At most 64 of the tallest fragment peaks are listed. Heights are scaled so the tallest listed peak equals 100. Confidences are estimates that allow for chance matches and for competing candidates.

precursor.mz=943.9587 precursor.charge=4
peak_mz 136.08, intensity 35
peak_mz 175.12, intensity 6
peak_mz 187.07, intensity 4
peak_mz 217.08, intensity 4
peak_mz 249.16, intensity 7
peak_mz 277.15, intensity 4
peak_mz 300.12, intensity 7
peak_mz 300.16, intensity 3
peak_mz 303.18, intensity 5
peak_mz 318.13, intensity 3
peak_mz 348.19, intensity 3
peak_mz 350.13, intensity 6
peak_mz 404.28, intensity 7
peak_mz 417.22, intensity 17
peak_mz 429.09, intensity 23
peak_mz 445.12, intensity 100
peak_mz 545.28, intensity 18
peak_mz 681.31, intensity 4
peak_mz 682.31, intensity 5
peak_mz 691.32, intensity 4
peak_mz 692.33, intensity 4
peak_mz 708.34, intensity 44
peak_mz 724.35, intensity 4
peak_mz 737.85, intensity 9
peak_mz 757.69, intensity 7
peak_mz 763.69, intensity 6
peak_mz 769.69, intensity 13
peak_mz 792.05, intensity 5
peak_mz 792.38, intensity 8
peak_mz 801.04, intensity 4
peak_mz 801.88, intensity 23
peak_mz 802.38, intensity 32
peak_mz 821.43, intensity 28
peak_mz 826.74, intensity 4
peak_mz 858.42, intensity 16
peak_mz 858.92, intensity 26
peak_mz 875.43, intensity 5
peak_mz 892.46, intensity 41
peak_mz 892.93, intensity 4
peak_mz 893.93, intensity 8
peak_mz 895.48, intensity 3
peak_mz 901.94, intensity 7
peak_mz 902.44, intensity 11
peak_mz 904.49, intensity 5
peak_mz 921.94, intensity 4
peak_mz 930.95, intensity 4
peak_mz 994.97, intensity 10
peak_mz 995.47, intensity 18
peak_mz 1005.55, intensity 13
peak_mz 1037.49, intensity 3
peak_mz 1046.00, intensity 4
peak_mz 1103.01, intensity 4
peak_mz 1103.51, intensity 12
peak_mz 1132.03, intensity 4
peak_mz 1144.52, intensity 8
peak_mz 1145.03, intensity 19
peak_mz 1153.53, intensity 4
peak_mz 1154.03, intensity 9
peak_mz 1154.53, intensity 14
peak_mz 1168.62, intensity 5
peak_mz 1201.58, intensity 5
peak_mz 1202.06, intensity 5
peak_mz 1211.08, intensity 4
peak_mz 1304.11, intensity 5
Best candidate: [+304.2054]-VEELEHC[+57.0215]C[+57.0215]IQLSGETDTIGEYIALYQNQR
Confidence: 0.99
Molecular formula: C154[13C]7H254N43[15N]O56S2; Calculated monoisotopic mass: 3771.8027 Da; Mass error: +0.8 ppm; Intensity explained: 67%; Cleavages seen: 19 of 28; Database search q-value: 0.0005; Protein: Golgin subfamily A member 2 (Golga2, Q62839); Observed mass: 3771.806 Da; Stretches of unproven order: E2-E5, H6-C7, G13-E14, T15-D16, I18-Y21
Fragment matches: 708.34 = y5+, 892.46 = y7+, 136.08 = imm(Y), 802.38 = b10++ isotope, 821.43 = y6+, 858.92 = b11++ isotope, 801.88 = b10++, 1145.03 = b17-NH3++, 545.28 = y4+, 995.47 = b14++ isotope, 417.22 = y3+, 858.42 = b11++, 1154.53 = b17++ 2nd isotope, 1005.55 = y8+, 902.44 = b12++ isotope, 994.97 = b14++, 737.85 = b9++, 1154.03 = b17++ isotope, 1144.52 = b17-H2O++, 249.16 = int. YI-CO, 404.28 = b1+, 901.94 = b12++, 300.12 = int. TDT-H2O, 175.12 = y1+, 350.13 = int. GEY, 875.43 = y7-NH3+, 904.49 = b5+, 1201.58 = b7+, 303.18 = y2+, 1153.53 = b17++, 187.07 = int. GE, 921.94 = b13-NH3++, 691.32 = y5-NH3+, 681.31 = b8++, 217.08 = int. TD, 277.15 = int. YI, 1103.01 = b16++, 318.13 = int. TDT, 348.19 = int. YIA, 300.16 = int. IGE

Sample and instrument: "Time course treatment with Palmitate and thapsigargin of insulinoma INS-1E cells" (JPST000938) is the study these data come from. The material is from Rattus rattus. Digest: trypsin. Fragmentation was carried out by HCD, with LTQ Orbitrap Velos as the instrument.